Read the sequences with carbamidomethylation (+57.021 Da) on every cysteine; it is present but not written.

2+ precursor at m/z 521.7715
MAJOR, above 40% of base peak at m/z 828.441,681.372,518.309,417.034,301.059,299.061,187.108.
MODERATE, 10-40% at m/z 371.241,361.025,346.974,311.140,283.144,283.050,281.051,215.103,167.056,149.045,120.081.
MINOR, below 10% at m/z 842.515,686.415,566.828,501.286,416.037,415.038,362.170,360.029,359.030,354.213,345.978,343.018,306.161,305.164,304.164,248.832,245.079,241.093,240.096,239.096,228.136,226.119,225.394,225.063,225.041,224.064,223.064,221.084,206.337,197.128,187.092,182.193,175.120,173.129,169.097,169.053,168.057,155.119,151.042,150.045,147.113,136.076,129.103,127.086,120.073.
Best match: DVFYFPVR
P(correct): 99%
Mods: none | Theoretical neutral mass: 1041.5284 Da | Precursor mass error: +0.1 ppm | Precursor neutral mass: 1041.528 Da | Residues whose order the peaks leave open: D1-V2, P6-V7
Marked peaks:
120.08  immonium F
136.08  immonium Y
175.12  y1+
187.11  a2+
197.13  PV internal
215.10  b2+
283.14  FY-CO internal
311.14  FY internal
354.21  y3-NH3+
362.17  b3+
371.24  y3+
501.29  y4-NH3+
518.31  y4+
681.37  y5+
828.44  y6+

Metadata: The study's record names Spodoptera frugiperda and Trichoplusia ni. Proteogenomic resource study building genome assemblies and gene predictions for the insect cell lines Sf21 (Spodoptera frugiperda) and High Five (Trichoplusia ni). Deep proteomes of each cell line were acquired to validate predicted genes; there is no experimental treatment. Proteins were cut into peptides with trypsin. Peaks come from MaxQuant's processed lists, in which most multiply charged fragments are given as 1+.